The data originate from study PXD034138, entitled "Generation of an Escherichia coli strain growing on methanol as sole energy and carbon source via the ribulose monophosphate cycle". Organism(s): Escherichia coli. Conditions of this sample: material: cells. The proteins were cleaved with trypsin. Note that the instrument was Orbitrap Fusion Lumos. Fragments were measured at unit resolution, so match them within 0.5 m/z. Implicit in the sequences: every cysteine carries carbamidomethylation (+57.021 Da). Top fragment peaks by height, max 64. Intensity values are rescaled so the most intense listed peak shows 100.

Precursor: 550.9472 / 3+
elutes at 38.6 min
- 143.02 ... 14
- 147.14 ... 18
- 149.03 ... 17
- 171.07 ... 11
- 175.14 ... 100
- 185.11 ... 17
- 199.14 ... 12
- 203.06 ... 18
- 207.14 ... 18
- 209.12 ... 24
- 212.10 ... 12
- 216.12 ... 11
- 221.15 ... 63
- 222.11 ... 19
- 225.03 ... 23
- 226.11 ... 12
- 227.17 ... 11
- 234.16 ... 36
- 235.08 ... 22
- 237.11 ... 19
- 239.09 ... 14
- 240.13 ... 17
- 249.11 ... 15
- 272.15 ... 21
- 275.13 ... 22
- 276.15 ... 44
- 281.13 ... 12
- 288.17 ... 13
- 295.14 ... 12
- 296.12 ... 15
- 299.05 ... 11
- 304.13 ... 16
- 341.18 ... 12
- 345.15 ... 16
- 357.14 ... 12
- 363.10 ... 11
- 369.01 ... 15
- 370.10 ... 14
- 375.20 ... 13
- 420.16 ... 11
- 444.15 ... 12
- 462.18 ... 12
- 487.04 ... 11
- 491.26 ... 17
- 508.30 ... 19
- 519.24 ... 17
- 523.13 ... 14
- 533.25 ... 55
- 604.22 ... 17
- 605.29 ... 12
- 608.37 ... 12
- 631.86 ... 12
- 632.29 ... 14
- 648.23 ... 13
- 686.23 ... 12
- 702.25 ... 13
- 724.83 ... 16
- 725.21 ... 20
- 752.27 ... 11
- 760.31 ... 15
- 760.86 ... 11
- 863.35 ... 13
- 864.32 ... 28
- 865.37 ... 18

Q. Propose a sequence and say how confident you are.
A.
* MAADTFGRVPNKESK [0.99]

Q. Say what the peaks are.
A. 147.14 y1+, 234.16 y2+, 363.10 y3+, 491.26 y4+, 702.25 y6+, 631.86 y11++, 725.21 y13++, 760.31 y14++, 203.06 b2+, 185.11 b2-H2O+, 175.14 a2+

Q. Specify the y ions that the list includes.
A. y1, y2, y3, y4, y6, y11, y13 and y14.

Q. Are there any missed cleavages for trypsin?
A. Yes, 2; the enzyme did not cut after R8 and K12.